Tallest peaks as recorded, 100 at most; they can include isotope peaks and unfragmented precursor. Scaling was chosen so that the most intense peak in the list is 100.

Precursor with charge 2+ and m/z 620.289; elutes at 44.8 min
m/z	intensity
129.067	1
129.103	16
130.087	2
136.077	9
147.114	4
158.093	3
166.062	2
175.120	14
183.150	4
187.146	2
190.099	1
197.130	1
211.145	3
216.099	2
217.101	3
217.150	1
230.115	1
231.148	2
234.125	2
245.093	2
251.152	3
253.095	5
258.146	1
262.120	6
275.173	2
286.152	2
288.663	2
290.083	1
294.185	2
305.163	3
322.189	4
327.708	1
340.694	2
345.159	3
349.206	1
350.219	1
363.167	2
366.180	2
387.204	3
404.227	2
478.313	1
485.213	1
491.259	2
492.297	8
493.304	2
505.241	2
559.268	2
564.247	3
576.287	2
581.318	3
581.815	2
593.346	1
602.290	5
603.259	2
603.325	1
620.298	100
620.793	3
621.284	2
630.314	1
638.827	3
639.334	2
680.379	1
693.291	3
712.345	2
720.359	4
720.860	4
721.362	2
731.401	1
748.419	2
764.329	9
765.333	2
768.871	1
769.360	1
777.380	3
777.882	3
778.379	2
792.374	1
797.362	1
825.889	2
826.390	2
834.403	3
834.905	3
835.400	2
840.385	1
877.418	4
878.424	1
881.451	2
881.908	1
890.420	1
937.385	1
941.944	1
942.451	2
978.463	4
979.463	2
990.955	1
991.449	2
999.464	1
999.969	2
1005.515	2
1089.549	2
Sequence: FNTLAEC[Carbamidomethyl]EQK, probability 99%
Modifications: carbamidomethylation on C7; Elemental formula: C52H82N14O19S; Calculated monoisotopic mass: 1238.5601 Da; Matched intensity: 19%; Measured neutral mass: 1238.563 Da; Stretches of unproven order: F1-N2, C7-E8
Fragment ions: 147.114 y1 +K, 275.173 y2 +Q, 564.247 y4 +C[Carbamidomethyl]E, 693.291 y5 +E, 764.329 y6 +A, 877.418 y7 +L, 978.463 y8 +T, 262.120 b2 +FN, 363.167 b3 +T, 129.103 y1-18, 130.087 y1-17, 258.146 y2-17, 245.093 b2-17, 345.159 b3-18, 234.125 a2, 765.333 y6 13C, 878.424 y7 13C, 979.463 y8 13C

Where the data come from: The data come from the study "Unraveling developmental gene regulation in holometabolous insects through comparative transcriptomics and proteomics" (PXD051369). Sample species: Bombyx mori. The sample: material: whole animal; time: egg, freshly laid (white); stage: egg. enzyme=trypsin. Run on Orbitrap Exploris 480, fragmented with HCD.